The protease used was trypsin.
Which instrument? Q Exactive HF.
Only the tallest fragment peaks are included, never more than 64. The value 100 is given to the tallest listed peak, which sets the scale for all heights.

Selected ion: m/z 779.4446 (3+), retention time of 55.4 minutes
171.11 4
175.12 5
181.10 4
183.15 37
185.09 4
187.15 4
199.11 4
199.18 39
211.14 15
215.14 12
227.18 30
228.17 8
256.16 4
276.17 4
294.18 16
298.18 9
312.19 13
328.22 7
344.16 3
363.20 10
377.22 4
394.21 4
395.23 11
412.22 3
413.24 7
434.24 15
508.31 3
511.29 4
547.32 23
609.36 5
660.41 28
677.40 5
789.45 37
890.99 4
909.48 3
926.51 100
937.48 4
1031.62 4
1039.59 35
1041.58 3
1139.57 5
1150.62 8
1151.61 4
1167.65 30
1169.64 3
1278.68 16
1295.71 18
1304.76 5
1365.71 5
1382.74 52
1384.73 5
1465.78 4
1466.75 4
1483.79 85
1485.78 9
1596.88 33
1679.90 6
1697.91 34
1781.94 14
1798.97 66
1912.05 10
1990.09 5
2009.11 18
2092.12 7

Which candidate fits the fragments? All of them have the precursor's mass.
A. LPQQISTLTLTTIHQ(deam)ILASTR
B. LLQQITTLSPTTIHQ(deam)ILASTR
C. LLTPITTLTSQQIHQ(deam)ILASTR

C, sequence LLTPITTLTSQQIHQ(deam)ILASTR. b and y ions matched to peaks: 11 for A, 11 for B and 21 for C.

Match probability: 0.99
Peak annotations:
171.11	int(TP-CO)
175.12	y1+
181.10	int(TP-H2O)
183.15	int(PI-CO)
187.15	int(LT-CO)
199.11	int(TP)
199.18	a2+
211.14	int(PI)
215.14	int(LT)
227.18	b2+
276.17	y2+
294.18	int(LTP-H2O)
312.19	int(LTP)
328.22	b3+
344.16	int(SQQ)
363.20	y3+
395.23	y7++
413.24	int(TPIT)
434.24	y4+
511.29	y9-H2O++
547.32	y5+
660.41	y6+
789.45	y7+
890.99	y16-H2O++
909.48	y8-NH3+
926.51	y8+
1039.59	y9+
1150.62	y10-NH3+
1167.65	y10+
1278.68	y11-NH3+
1295.71	y11+
1365.71	y12-NH3+
1382.74	y12+
1465.78	y13-H2O+
1466.75	y13-NH3+
1483.79	y13+
1596.88	y14+
1679.90	y15-H2O+
1697.91	y15+
1781.94	y16-NH3+
1798.97	y16+
1912.05	y17+
2009.11	y18+
2092.12	y19-H2O+